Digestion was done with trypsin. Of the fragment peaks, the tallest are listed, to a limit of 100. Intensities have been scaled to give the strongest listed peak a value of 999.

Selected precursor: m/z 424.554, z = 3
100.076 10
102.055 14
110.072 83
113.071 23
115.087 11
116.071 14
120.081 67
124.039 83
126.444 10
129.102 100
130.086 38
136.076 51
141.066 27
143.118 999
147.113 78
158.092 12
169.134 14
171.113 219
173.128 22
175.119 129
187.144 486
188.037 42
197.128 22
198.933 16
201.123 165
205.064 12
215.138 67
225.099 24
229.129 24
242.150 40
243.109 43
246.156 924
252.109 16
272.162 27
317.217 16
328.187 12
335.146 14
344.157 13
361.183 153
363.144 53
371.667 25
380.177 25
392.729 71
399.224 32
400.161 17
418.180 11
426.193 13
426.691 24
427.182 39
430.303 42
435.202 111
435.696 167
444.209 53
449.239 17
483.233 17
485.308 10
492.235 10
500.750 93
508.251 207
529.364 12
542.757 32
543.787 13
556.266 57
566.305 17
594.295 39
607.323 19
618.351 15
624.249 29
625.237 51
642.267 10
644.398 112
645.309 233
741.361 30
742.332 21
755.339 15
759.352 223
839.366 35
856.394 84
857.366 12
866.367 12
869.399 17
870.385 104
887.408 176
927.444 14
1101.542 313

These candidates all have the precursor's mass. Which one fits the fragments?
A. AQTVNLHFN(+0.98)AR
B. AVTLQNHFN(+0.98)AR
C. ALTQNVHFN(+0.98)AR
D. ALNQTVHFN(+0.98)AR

AVTLQNHFN(+0.98)AR (B). Per candidate, the matched b and y ions number 5 for A, 13 for B, 5 for C and 5 for D.

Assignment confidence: confident, 99%
Matched peaks:
  175.119 y1
  246.156 y2
  361.183 y3
  508.251 y4
  645.309 y5
  759.352 y6
  380.177 y6^2
  887.408 y7
  444.209 y7^2
  500.750 y8^2
  1101.542 y9
  171.113 b2
  272.162 b3
  158.092 y1-NH3
  229.129 y2-NH3
  344.157 y3-NH3
  742.332 y6-NH3
  371.667 y6-NH3^2
  870.385 y7-NH3
  435.696 y7-NH3^2
  492.235 y8-NH3^2
  542.757 y9-NH3^2
  143.118 a2
  173.128 internal VT-CO
  187.144 internal TL-CO
  197.128 internal TL-H2O
  201.123 internal VT
  215.138 internal TL
  242.150 internal LQ
  243.109 internal QN
  252.109 internal NH
  400.161 internal HFN(+0.98)
  110.072 immonium H
  120.081 immonium F